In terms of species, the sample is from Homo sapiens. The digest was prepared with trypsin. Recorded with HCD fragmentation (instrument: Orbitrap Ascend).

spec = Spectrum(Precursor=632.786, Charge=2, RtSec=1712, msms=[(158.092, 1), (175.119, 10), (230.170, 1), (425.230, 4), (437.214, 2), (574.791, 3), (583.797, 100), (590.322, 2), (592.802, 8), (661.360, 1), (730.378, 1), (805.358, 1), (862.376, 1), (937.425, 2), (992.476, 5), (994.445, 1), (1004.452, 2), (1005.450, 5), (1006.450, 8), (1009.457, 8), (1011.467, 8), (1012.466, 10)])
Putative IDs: {"(tmtpro)-GGGGGAS(ph)FDR": "99%"}
Mods: a TMTpro tag on the N-terminus and phosphorylation on S7; Formula: C43[13C]7H79N14[15N]2O20P; Monoisotopic mass: 1263.5570 Da; Specificity: one end was not made by the enzyme; Residues whose order the peaks leave open: G1-G5, F8-D9
Ion assignments:
158.092  y1-NH3
175.119  y1
437.214  y3
583.797  precursor-H3PO4++
590.322  b5
661.360  b6
730.378  b7-H3PO4
805.358  y9-H3PO4
992.476  b9-H3PO4